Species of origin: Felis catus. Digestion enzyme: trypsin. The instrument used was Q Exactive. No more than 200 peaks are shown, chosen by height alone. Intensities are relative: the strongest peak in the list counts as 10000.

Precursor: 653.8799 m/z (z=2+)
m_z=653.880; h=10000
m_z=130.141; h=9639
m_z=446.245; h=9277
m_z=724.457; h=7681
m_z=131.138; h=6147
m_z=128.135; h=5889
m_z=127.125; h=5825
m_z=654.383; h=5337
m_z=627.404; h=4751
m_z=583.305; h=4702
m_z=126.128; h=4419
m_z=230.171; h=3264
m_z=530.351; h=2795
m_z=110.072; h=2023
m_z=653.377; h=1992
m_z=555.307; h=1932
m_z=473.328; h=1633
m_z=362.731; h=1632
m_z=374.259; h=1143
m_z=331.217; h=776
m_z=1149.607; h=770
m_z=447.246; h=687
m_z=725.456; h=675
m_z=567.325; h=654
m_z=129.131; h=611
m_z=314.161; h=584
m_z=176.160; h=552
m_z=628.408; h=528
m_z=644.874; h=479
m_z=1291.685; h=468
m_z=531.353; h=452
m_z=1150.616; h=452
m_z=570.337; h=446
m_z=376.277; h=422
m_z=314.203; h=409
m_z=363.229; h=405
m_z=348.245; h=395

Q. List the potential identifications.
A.
#1 (tmt)-TDHPPGPK(tmt) | confident

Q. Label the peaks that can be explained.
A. 110.07 immonium H | 126.13 reporter | 127.13 reporter | 128.14 reporter | 129.13 reporter | 130.14 reporter | 131.14 reporter | 230.17 intact tag | 314.20 y4++ | 331.22 b1+ | 362.73 y5++ | 363.23 y5++ iso1 | 376.28 y1+ | 446.25 b2+ | 447.25 b2+ iso1 | 473.33 y2+ | 530.35 y3+ | 531.35 y3+ iso1 | 555.31 a3+ | 583.31 b3+ | 627.40 y4+ | 628.41 y4+ iso1 | 644.87 prec-H2O++ | 653.88 prec++ | 654.38 prec++ iso1 | 724.46 y5+ | 725.46 y5+ iso1